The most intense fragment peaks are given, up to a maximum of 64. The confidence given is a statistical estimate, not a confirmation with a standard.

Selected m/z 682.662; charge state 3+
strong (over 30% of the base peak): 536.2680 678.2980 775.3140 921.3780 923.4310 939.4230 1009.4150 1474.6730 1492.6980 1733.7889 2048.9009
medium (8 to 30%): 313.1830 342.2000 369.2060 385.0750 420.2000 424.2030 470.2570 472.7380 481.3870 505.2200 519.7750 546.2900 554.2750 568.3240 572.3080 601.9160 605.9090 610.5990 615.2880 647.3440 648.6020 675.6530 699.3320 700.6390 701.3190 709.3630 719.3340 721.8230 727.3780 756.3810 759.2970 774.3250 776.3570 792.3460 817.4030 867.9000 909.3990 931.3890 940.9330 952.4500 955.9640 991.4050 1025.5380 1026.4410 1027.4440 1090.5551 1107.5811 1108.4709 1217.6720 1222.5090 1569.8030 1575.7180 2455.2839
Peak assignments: 420.20 [y3], 678.30 [y6], 792.35 [y7], 939.42 [y8], 1026.44 [y9], 1492.70 [y14], 1575.72 [y15], 1733.79 [y17], 313.18 [b3], 1107.58 [b12], 774.33 [y7-H2O], 775.31 [y7-NH3], 1009.42 [y9-NH3], 505.22 [y9-NH3 2+], 1108.47 [y10-NH3], 1222.51 [y11-NH3], 1474.67 [y14-H2O], 1090.56 [b12-NH3]
Peptide call: ALQGTT(-h2o)PGVNVSFNSGNMNR
How sure: 15%
Not ruled out: ALQGT(-h2o)TPGVNVSFNSGNMNR - 15%
Too few site-determining ions to place the modification firmly.
Measured neutral mass: 2044.964 Da

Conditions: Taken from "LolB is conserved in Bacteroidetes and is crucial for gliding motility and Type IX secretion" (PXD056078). Sampled organism(s): Flavobacterium johnsoniae. Protein digestion was performed with trypsin. The peptides were measured on timsTOF Pro.